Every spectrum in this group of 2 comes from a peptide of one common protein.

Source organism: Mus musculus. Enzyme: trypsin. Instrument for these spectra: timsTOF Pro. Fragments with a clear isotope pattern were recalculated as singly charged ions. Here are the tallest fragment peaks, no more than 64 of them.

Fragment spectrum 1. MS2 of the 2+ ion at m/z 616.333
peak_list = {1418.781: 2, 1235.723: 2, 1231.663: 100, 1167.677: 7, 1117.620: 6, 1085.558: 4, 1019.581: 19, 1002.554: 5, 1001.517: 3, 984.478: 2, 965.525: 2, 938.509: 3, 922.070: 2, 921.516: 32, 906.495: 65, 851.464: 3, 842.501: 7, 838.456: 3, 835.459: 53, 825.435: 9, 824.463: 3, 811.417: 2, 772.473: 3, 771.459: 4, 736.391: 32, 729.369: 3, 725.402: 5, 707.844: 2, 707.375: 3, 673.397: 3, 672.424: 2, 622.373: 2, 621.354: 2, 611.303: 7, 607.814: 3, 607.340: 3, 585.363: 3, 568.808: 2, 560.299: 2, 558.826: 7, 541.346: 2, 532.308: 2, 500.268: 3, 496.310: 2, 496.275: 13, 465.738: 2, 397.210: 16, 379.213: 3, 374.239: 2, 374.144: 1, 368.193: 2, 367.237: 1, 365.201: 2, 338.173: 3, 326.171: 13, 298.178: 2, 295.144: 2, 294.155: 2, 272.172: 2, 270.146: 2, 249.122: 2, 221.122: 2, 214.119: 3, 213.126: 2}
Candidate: DPLAVDK[+86.0368]IM[+15.9949]K (very likely, 90%)
Fragment matches: {"1231.66": "precursor", "906.50": "y7", "835.46": "y6", "736.39": "y5", "1019.58": "y8", "397.21": "b4", "496.28": "b5", "326.17": "b3", "825.44": "b7", "558.83": "y9 2+", "842.50": "y7-CH4SO", "611.30": "b6", "1002.55": "y8-NH3", "771.46": "y6-CH4SO", "1085.56": "b9", "938.51": "b8", "607.81": "precursor-NH3 2+", "500.27": "AVDK[+86.0368] internal", "298.18": "a3"}

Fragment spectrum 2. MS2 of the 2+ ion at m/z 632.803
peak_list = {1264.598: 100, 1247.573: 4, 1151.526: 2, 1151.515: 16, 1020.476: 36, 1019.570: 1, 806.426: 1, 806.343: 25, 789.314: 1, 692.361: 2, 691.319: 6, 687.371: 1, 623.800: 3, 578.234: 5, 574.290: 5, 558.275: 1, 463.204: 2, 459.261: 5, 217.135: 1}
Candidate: IMK[+86.0368]DLDQC[+57.0215]R (very likely, 90%)
Fragment matches: {"1264.60": "precursor", "1020.48": "y7", "806.34": "y6", "1151.52": "y8", "691.32": "y5", "578.23": "y4", "459.26": "b3", "574.29": "b4", "623.80": "precursor-H2O 2+", "463.20": "y3", "217.14": "a2", "687.37": "b5", "789.31": "y6-NH3", "558.28": "K[+86.0368]DLD internal"}

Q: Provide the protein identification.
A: Protein S100-A10 (S100a10, P08207).

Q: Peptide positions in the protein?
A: DPLAVDKIMK (48-57), IMKDLDQCR (55-63).

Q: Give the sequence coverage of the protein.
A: Coverage by residue: 16 of 97 (16%).